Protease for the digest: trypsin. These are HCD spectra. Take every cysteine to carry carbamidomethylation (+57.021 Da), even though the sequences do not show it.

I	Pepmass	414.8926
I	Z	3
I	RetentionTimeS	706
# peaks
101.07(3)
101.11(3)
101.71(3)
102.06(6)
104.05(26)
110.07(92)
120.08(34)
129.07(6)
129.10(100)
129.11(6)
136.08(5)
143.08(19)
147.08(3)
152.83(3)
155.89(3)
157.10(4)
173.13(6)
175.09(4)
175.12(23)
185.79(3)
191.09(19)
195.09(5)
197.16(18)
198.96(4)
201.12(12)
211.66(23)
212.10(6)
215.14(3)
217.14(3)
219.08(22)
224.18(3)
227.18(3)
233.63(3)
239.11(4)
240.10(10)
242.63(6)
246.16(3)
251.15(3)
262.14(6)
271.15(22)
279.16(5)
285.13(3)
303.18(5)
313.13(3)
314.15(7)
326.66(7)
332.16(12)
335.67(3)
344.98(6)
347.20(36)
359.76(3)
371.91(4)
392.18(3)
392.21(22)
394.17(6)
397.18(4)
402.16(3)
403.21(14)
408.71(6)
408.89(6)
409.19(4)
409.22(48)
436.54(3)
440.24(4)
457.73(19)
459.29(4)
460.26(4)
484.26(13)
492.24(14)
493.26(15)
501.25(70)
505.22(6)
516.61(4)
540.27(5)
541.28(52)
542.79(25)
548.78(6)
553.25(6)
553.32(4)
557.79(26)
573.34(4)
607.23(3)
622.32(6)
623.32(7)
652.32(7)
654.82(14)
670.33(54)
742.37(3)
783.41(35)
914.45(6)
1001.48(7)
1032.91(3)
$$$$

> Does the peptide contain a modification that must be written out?
No, there is none to report.

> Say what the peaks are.
175.12,y1
246.16,y2
347.20,y3
484.26,y4
242.63,y4++
541.28,y5
271.15,y5++
670.33,y6
335.67,y6++
783.41,y7
392.21,y7++
914.45,y8
457.73,y8++
1001.48,y9
501.25,y9++
557.79,y10++
460.26,b4
573.34,b5
233.63,y4-H2O++
262.14,y5-H2O++
652.32,y6-H2O
326.66,y6-H2O++
492.24,y9-H2O++
548.78,y10-H2O++
224.18,b2-H2O
742.37,b7-NH3
101.11,a1
408.89,precursor-H2O+++
409.22,precursor-NH3+++
173.13,internal LS-CO
191.09,internal SM-CO
195.09,internal GH
201.12,internal LS
219.08,internal SM
239.11,internal HT
314.15,internal LSM-H2O
332.16,internal LSM
102.06,Imm-E
104.05,Imm-M
110.07,Imm-H

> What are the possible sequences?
{"KLSMLEGHTAR": "near certain"}

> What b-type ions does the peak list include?
b4 and b5.